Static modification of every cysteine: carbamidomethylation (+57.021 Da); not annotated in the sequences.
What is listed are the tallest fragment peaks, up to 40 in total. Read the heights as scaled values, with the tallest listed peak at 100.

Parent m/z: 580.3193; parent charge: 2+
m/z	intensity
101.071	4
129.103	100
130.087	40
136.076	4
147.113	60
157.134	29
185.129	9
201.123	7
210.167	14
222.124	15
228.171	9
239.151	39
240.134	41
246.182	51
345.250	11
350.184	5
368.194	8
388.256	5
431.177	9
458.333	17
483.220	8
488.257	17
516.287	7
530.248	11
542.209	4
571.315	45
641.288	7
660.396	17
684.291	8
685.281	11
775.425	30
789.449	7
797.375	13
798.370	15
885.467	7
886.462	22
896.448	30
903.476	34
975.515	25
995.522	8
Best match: QKQDSDLVVK, 99%
Modifications: none
Molecular formula: C49H86N14O18
Theoretical neutral mass: 1158.6245 Da
Precursor error: -0.3 ppm
Intensity explained: 80%
Source protein: Tellurium resistance protein (CD630_16520, Q186K8)
Location: 136-145
Neutral mass: 1158.624 Da
Order not fixed by the main ion series: S5-D6
Ions assigned: y1 (147.113), y2 (246.182), y3 (345.250), y4 (458.333), y6 (660.396), y7 (775.425), y8 (903.476), y9++ (516.287), y1-H2O (129.103), y1-NH3 (130.087), y2-H2O (228.171), y8-H2O (885.467), y8-NH3 (886.462), b2-H2O (239.151), b2-NH3 (240.134), b3-NH3 (368.194), b4-NH3 (483.220), b6-H2O (684.291), b6-NH3 (685.281), b7-H2O (797.375), b7-NH3 (798.370), b8-H2O (896.448), b9-H2O (995.522), a1 (101.071), parent-H2O++ (571.315), int. DSDL (431.177)

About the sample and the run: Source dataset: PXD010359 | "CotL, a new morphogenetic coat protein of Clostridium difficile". Organism(s): Clostridioides difficile 630. Sample details: strain: 630; material: spores; extract: total spore proteins, urea 8 M. The peptides result from digestion with trypsin. Data were collected with HCD fragmentation on Q Exactive HF.